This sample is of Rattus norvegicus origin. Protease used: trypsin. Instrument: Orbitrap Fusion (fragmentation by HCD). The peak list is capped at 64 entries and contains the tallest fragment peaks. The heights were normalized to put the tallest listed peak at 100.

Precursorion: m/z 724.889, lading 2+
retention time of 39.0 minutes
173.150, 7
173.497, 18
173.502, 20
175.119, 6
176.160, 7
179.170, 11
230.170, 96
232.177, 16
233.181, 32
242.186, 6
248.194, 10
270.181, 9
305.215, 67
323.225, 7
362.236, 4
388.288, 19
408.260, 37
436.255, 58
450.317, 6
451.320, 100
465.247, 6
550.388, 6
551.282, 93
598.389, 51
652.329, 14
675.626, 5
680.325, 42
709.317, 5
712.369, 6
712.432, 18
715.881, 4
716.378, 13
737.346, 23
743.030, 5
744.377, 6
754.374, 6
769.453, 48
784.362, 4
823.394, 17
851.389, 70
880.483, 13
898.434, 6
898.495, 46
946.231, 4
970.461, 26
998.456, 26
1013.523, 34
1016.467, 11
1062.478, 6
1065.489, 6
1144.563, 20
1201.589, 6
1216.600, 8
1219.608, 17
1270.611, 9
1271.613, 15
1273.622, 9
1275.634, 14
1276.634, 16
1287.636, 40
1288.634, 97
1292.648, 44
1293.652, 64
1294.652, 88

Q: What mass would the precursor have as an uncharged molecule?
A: 1447.763 Da, where the mass equals 2 times (m/z − 1.00728).

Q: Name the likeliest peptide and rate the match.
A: [TMTpro]-MDEGNFK[TMTpro]
Match confidence: 99%
Lower-ranked matches: none

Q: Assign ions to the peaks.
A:
- intact tag, 305.215
- a1, 408.260
- b1, 436.255
- y1, 451.320
- b2, 551.282
- y2, 598.389
- a3, 652.329
- b3, 680.325
- y3, 712.432
- parent-H2O++, 715.881
- parent-NH3++, 716.378
- b4, 737.346
- y4, 769.453
- a5, 823.394
- b5, 851.389
- y5-H2O, 880.483
- y5, 898.495
- a6, 970.461
- b6, 998.456
- y6, 1013.523

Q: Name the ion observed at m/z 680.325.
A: What appears at m/z 680.325 is b3, namely the first 3 residues (MDE), charge 1+.

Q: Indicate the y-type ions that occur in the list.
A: y1, y2, y3, y4, y5 and y6.